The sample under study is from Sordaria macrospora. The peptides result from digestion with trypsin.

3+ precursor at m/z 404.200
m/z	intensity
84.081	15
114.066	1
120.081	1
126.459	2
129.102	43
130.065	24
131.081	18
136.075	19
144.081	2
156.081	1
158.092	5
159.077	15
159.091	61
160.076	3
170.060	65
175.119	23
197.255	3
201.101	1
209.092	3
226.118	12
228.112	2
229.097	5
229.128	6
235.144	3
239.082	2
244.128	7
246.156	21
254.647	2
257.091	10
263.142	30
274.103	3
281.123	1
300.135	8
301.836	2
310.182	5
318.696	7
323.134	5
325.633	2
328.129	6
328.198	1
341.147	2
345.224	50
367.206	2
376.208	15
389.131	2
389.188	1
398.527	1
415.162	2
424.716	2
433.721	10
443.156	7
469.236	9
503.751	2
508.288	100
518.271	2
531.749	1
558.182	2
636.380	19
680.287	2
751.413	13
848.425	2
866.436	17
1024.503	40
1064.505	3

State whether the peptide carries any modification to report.
The answer is no.

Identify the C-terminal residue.
Arginine, i.e. R.

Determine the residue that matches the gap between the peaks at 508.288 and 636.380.
Delta = 128.092; match: lysine (K) (residue mass 128.095).

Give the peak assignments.
y1 = 175.119, y2 = 246.156, y3 = 345.224, y4 = 508.288, y4++ = 254.647, y5 = 636.380, y5++ = 318.696, y6 = 751.413, y6++ = 376.208, y7 = 866.436, y7++ = 433.721, y8++ = 469.236, y9 = 1024.503, y1-NH3 = 158.092, y2-NH3 = 229.128, y3-NH3 = 328.198, y5-NH3++ = 310.182, y6-H2O++ = 367.206, y7-H2O = 848.425, y7-H2O++ = 424.716, y9-H2O++ = 503.751, prec-NH3+++ = 398.527, SA-CO internal = 131.081, SA internal = 159.077, DK internal = 244.128, SAD internal = 274.103, SADD internal = 389.131, imm K-NH3 = 84.081, imm Y = 136.075, imm W = 159.091

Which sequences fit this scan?
WSADDKYVAR
Est. probability: 0.99
Alternative assignments: none in contention

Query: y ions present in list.
y1, y2, y3, y4, y5, y6, y7, y8 and y9.